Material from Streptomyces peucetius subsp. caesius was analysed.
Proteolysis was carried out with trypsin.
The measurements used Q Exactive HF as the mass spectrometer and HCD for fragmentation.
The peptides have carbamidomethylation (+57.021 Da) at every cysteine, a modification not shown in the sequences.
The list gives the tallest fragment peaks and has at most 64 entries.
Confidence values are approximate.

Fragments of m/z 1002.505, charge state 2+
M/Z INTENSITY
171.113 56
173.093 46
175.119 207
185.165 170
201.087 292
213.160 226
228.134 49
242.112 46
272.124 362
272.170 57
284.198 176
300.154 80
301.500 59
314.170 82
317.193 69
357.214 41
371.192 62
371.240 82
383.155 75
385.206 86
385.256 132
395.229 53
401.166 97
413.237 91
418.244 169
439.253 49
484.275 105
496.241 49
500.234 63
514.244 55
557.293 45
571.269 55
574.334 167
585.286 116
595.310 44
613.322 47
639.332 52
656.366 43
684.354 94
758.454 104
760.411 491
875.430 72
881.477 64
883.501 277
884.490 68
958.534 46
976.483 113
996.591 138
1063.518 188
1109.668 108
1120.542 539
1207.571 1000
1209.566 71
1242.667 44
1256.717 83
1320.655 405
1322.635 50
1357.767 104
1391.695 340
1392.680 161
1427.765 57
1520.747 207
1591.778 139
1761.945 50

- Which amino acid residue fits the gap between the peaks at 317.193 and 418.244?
  gap=101.051; residue=threonine (T); residue mass=101.048

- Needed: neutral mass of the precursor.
  2002.995 Da, the result of (m/z minus 1.00728) times 2.

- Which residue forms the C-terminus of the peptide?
  Arginine, i.e. R.

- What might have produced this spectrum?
  LVAEAEALSGSTDWGVTAAR
Estimated confidence: 99%

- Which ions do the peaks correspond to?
  y12: 1207.571
y11: 1120.542
y7: 760.411
y13: 1320.655
internal-AEA: 272.124
y14: 1391.695
internal-AE: 201.087
b2: 213.160
y1: 175.119
y15: 1520.747
y10: 1063.518
b3: 284.198
a2: 185.165
y4: 418.244
y6: 574.334
y16: 1591.778
y9: 976.483
b5: 484.275
internal-AEAE: 401.166
b7: 684.354
b4: 413.237
internal-AEAL: 385.206
internal-EAL: 314.170
internal-VAE: 300.154
y8: 875.430
y3: 317.193
internal-VAEA: 371.192
internal-VA: 171.113
b4-18: 395.229
b6: 613.322
internal-TA: 173.093
b6-18: 595.310
a7: 656.366

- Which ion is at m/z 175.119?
  The ion y1 gives the peak at m/z 175.119; it corresponds to the last residue (R), charge 1+.

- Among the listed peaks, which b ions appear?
  b2, b3, b4, b5, b6 and b7.

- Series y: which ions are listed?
  y1, y3, y4, y6, y7, y8, y9, y10, y11, y12, y13, y14, y15 and y16.